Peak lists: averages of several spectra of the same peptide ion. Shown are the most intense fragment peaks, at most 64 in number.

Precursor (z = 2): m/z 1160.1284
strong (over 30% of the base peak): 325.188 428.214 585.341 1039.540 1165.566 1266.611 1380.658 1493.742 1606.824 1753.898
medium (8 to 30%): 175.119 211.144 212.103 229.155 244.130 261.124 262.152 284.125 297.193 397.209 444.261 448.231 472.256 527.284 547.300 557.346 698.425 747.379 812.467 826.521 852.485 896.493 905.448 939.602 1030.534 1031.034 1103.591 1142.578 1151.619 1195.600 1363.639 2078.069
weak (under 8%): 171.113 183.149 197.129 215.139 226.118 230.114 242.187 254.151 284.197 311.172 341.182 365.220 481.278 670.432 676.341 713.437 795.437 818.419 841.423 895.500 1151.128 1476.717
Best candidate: LKPGGIFLLNTPYSAAEVWSR - 99%
Chemical formula: C109H167N27O29
Bond coverage: 16 of 20
What each peak is: 175.119 (y1), 262.152 (y2), 448.231 (y3), 547.300 (y4), 676.341 (y5), 747.379 (y6), 818.419 (y7), 905.448 (y8), 1165.566 (y10), 1266.611 (y11), 1380.658 (y12), 1493.742 (y13), 1606.824 (y14), 1753.898 (y15), 2078.069 (y19), 1039.540 (y19++), 1103.591 (y20++), 242.187 (b2), 713.437 (b7), 826.521 (b8), 939.602 (b9), 1363.639 (y12-NH3), 1476.717 (y13-NH3), 1030.534 (y19-H2O++), 1031.034 (y19-NH3++), 1151.128 (precursor-H2O++), 1151.619 (precursor-NH3++), 171.113 (int(GI)), 212.103 (int(PGG)), 230.114 (int(SAA)), 261.124 (int(PY)), 325.188 (int(PGGI)), 472.256 (int(PGGIF)), 585.341 (int(PGGIFL))

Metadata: The sample originates from Escherichia coli. The technique used to fragment the peptides was HCD.